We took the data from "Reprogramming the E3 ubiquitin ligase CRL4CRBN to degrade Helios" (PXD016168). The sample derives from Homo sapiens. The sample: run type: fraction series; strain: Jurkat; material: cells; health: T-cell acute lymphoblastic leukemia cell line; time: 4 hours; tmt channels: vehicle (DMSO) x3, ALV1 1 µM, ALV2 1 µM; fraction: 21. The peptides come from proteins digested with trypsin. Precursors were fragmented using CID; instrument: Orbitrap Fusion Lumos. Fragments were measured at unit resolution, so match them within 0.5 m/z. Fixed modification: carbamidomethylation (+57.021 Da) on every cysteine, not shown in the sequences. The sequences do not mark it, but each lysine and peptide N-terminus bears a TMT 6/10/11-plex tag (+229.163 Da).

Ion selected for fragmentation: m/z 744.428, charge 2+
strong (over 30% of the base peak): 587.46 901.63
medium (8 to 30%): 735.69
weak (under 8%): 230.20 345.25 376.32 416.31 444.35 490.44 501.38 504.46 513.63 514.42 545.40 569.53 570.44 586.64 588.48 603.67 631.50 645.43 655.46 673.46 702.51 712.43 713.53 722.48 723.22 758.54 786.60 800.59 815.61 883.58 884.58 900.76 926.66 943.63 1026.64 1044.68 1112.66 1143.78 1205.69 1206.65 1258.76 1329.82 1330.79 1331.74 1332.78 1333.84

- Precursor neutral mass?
  1486.841 Da; that is (m/z − 1.00728) times 2.

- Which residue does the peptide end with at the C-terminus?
  Lysine, symbol K.

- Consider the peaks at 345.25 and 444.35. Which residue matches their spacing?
  Observed 99.10, residue mass 99.07, matched to valine (V).

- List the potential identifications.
  DVTQLDPNK, probability 99%

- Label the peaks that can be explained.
  376.32: y1
490.44: y2
587.46: y3
702.51: y4
815.61: y5
1044.68: y7
1143.78: y8
345.25: b1
444.35: b2
545.40: b3
673.46: b4
786.60: b5
901.63: b6
1112.66: b8
655.46: b4-H2O
883.58: b6-H2O
416.31: a2
735.69: precursor-H2O^2+
588.48: y3 M+1

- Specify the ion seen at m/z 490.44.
  The ion y2 accounts for m/z 490.44: the last 2 residues (NK), charge 1+.

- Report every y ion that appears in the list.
  y1, y2, y3, y4, y5, y7 and y8.